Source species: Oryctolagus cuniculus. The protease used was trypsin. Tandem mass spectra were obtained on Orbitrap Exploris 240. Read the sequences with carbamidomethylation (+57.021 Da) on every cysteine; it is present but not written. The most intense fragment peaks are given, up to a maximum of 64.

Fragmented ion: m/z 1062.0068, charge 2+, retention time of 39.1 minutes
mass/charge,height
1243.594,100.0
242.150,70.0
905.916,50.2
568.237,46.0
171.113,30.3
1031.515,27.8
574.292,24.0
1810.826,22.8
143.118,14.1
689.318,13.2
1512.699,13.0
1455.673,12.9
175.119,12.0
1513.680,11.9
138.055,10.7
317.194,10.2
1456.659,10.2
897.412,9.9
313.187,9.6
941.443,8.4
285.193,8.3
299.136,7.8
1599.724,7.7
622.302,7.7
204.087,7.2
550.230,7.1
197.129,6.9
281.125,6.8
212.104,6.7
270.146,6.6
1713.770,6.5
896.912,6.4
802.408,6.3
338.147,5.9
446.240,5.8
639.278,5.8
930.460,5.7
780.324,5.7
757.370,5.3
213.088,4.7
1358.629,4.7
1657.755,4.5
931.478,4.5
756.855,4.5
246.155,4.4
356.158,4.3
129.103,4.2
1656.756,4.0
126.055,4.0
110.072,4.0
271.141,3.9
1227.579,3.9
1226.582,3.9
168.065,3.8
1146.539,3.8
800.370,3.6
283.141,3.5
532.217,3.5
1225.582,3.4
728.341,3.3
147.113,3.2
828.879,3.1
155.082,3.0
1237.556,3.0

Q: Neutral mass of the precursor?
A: Result 2121.999 Da; calc: (m/z − 1.00728) × 2.

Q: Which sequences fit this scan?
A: AVAAPGGSGPDPDTQLDQEAAR
Estimated confidence: secure, 99%

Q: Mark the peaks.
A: y11 1243.594 | b3 242.150 | y18²⁺ 905.916 | b2 171.113 | y9 1031.515 | y5 574.292 | y18 1810.826 | a2 143.118 | y6 689.318 | y14 1512.699 | y13 1455.673 | y1 175.119 | y3 317.194 | y18-NH3²⁺ 897.412 | b4 313.187 | y19²⁺ 941.443 | a4 285.193 | internal-PGGS 299.136 | y15 1599.724 | y11²⁺ 622.302 | internal-PGG 212.104 | y17 1713.770 | y18-H2O²⁺ 896.912 | y7 802.408 | y4 446.240 | y8 930.460 | internal-PD 213.088 | y12 1358.629 | y16 M+1 1657.755 | y14²⁺ 756.855 | y2 246.155 | internal-PGGSG 356.158 | y16 1656.756 | y11-NH3 M+1 1227.579 | y11-NH3 1226.582 | y10 1146.539 | y15²⁺ 800.370 | internal-APGG 283.141 | y11-H2O 1225.582 | y13²⁺ 728.341 | y16²⁺ 828.879 | internal-PG 155.082

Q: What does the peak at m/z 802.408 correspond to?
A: The peak at m/z 802.408 comes from y7, that is, the last 7 residues (LDQEAAR), charge 1+.

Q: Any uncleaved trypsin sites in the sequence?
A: There are none.